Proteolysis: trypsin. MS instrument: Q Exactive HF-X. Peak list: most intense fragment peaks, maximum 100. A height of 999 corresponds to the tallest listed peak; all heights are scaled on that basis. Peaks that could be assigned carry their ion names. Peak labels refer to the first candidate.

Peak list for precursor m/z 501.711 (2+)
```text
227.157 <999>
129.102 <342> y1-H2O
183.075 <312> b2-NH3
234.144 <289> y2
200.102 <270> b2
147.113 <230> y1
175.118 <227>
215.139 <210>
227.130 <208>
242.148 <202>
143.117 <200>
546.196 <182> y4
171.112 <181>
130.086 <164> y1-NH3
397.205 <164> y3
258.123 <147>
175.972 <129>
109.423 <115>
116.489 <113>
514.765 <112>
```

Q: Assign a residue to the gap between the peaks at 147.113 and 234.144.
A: Gap of 87.031 observed, consistent with residue mass 87.032 for serine (S).

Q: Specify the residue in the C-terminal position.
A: K (lysine).

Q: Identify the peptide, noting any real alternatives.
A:
1) AQAWC[Methylthio]YSK (0.99)

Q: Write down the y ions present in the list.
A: y1, y2, y3 and y4.